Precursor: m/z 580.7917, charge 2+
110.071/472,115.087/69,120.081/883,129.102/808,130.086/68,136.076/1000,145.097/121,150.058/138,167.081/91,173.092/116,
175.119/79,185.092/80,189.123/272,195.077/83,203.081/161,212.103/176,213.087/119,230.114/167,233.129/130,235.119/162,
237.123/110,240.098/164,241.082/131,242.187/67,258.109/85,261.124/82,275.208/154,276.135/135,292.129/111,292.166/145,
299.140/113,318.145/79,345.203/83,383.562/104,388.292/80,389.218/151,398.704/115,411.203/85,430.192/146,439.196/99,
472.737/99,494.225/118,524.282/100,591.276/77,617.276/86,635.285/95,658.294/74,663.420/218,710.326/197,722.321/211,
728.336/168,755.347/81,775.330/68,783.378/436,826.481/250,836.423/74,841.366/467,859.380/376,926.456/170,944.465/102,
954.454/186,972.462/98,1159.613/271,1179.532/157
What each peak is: 189.123 is y2 +VA; 235.119 is b2 +HP; 728.336 is b6; 859.380 is b7 +M; 430.192 is b7^2; 972.462 is b8 +I; 345.203 is b3-H2O; 710.326 is b6-H2O; 841.366 is b7-H2O; 954.454 is b8-H2O; 944.465 is a8; 389.218 is PKY internal; 494.225 is KYSD internal; 591.276 is PKYSD internal; 722.321 is PKYSDM internal; 110.071 is imm H; 136.076 is imm Y
Best match: HPKYSDMIVA, 90%
Modifications: none
Precursor error: -0.6 ppm
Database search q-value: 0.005
From protein: Histone H1.0 (H1-0, P07305)
Protein positions: 25-34
Organism: Homo sapiens
Precursor neutral mass: 1159.569 Da

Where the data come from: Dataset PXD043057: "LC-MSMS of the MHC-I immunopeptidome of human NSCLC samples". Derived from Homo sapiens. Frozen tumor tissue homogenized in CHAPS lysis buffer; MHC I complexes immunoprecipitated with W6/32 antibody beads, acid-eluted, peptides desalted on C18 stage tips; label-free nanoLC-MS/MS (C18, positive mode) on Q Exactive HF or Orbitrap Exploris 480. Conditions of this sample: material: lung tumor tissue; clinical group: non-small cell lung carcinoma; extract: MHC class I immunoprecipitation (W6/32), eluted peptides. Keep in mind that nobody digested this sample with a protease before measuring it.